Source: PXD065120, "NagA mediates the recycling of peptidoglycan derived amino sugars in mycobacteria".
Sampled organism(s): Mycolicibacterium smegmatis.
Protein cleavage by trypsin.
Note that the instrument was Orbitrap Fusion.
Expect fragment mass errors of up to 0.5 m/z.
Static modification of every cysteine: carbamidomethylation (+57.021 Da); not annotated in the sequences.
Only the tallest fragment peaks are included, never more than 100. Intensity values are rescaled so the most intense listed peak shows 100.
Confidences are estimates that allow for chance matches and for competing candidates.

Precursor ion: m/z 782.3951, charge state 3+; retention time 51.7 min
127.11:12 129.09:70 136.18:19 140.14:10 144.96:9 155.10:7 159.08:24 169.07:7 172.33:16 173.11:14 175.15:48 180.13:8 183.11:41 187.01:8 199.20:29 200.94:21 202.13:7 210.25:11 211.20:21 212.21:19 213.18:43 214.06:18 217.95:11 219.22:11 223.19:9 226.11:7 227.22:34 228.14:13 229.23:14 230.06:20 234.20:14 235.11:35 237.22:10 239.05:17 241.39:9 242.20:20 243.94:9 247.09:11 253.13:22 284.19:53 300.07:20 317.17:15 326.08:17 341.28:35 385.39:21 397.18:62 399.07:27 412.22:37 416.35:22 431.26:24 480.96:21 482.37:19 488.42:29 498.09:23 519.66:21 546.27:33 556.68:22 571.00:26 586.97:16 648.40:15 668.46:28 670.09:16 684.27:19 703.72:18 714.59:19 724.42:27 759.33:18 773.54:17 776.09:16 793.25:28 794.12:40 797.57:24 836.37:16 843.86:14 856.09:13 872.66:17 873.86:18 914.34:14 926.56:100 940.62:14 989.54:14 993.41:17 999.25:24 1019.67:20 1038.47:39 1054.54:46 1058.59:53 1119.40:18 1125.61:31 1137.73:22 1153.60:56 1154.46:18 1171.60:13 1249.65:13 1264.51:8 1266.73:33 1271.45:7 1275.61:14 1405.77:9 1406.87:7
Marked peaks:
y_3 +GIK	317.17
y_4 +N	431.26
y_5 +D	546.27
y_9	1058.59
y_10 +L	1171.60
y_12 +PH	1405.77
y_12^2+	703.72
b_2 +IV	213.18
b_10	940.62
y_1-H2O	129.09
y_2-H2O	242.20
y_12 isotope	1406.87
Best hit: IVETAGSNPAPHLPMFHDNGIK
Assignment confidence: 0.90
Modifications: none | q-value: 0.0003